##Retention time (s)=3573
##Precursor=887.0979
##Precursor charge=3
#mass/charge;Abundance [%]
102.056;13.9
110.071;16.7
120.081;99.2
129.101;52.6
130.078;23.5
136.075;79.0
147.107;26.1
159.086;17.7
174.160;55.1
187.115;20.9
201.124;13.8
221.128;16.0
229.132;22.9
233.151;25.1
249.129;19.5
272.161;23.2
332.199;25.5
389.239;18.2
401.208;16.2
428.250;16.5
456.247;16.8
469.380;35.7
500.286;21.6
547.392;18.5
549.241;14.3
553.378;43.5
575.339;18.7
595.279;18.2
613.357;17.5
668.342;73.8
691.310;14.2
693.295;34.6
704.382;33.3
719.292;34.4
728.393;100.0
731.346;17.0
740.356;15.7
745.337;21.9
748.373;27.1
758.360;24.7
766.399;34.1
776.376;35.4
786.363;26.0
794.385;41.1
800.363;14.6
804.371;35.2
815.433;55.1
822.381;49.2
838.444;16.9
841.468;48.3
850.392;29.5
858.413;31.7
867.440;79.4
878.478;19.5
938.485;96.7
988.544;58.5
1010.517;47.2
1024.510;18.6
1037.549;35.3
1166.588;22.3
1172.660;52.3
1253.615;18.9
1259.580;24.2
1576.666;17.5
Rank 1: ALN(deam)GVSSDIQGTDFSEVAYESVLEK, probability 80%
Neutral mass: 2658.272 Da
Peak annotations:
y3: 389.239
y5: 575.339
y6: 704.382
y7: 867.440
y8: 938.485
y9: 1037.549
y10: 1166.588
y11: 1253.615
y13++: 758.360
b5: 456.247
b8: 745.337
b9: 858.413
b13: 1259.580
y1-H2O: 129.101
y14-NH3++: 800.363
a3: 272.161
a5: 428.250
immonium E: 102.056
immonium F: 120.081
immonium Y: 136.075

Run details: The protease here was trypsin.